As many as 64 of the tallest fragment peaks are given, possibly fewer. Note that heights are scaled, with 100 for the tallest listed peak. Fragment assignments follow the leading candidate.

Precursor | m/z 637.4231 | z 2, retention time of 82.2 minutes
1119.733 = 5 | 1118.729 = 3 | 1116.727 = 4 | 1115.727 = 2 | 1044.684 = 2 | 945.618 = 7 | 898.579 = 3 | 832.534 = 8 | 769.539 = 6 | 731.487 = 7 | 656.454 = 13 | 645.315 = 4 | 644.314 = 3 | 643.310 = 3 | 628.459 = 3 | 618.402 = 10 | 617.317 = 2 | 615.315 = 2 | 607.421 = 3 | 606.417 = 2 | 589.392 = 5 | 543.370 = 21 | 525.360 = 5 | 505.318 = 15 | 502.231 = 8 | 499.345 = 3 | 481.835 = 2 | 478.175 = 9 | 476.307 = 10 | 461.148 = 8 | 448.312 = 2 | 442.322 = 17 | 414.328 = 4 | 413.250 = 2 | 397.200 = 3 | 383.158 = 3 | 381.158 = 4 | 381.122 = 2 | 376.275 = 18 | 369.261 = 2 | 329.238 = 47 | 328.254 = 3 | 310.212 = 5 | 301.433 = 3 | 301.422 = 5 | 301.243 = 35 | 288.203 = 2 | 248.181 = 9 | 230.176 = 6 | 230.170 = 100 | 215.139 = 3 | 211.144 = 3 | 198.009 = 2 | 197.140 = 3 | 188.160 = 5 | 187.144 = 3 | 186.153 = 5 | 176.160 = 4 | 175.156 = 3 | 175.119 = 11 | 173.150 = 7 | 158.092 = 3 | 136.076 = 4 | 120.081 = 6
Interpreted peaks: {"230.170": "whole tag", "329.238": "b1", "301.243": "a1", "543.370": "b3", "376.275": "y1", "442.322": "b2", "505.318": "y2", "656.454": "b4", "618.402": "y3", "832.534": "y5", "945.618": "y6", "731.487": "y4", "769.539": "b5", "525.360": "b3-H2O", "414.328": "a2", "215.139": "int(LT)", "898.579": "b6", "628.459": "a4", "187.144": "int(LT-CO)"}
Ranking:
1. [TMT6plex]-VLTLIEK[TMT6plex] - 55%
2. [TMT6plex]-VITLIEK[TMT6plex] - 35%

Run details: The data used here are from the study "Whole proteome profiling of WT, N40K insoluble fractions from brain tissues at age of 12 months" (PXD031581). Derived from Mus musculus. Hippocampus extracted with RIPA; insoluble pellet in 8 M urea/2% SDS, in-gel digestion, TMT labeling, basic pH RP-HPLC into 80 fractions, 2.5 h C18 nanoLC gradient, Q Exactive HF data-dependent MS/MS. Conditions of this sample: run type: fraction series; material: hippocampus; time: 12 months of age; extract: RIPA-insoluble fraction (8 M urea, 2% SDS); tmt mix: wild type and N40K transgenic; fraction: 30. Digestion of the proteins employed trypsin. Fragment spectra were generated by HCD and measured on Q Exactive HF.